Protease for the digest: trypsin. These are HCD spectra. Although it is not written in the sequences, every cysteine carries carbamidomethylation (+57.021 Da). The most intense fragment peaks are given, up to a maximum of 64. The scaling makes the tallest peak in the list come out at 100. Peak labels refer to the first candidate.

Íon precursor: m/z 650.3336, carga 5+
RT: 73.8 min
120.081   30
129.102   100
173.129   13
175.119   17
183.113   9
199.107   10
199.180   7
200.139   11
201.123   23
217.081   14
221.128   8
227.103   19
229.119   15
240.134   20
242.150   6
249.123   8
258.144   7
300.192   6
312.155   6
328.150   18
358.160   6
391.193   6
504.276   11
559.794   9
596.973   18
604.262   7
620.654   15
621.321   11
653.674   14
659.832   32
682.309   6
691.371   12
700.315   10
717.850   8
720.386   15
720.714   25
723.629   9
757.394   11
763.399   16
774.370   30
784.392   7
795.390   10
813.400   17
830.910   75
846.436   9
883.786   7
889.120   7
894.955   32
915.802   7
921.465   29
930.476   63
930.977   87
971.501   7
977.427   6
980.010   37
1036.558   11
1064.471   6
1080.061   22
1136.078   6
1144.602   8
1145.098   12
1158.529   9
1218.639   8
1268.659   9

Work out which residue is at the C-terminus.
That is arginine (R).

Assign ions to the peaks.
y16(2+) iso1 930.977, y14(2+) 830.910, y16(2+) 930.476, y17(2+) 980.010, y15(2+) 894.955, y11(2+) 659.832, imm(F) 120.081, y13(2+) 774.370, y24(3+) 921.465, y19(3+) iso1 720.714, a2 201.123, y19(2+) 1080.061, internal EK-18 240.134, internal PE 227.103, y15(3+) 596.973, internal PET 328.150, y1 175.119, b7 813.400, y20(3+) 763.399, y16(3+) 620.654, b2 229.119, y19(3+) 720.386, y17(3+) 653.674, internal ES 217.081, y20(2+) iso1 1145.098, y18(3+) 691.371, internal AK 200.139, y18(2+) 1036.558, y4 504.276, internal PE-28 199.107, b7-18 795.390, y22(2+) 1268.659, y9(2+) 559.794, b10-18 1158.529, internal TF-28 221.128, y20(2+) 1144.602, internal TF 249.123, internal PETFE 604.262, y17-17(2+) 971.501, y23(3+) 889.120, internal EK 258.144, b3 358.160, y20-17(2+) 1136.078, y3 391.193, internal SLV 300.192

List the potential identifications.
1. IDEKPETFESLVAKLNDAERELSEISER, probability 99%

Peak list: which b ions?
b2, b3 and b7.

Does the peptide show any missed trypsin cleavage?
The number of missed sites is 2: after K14 and R20.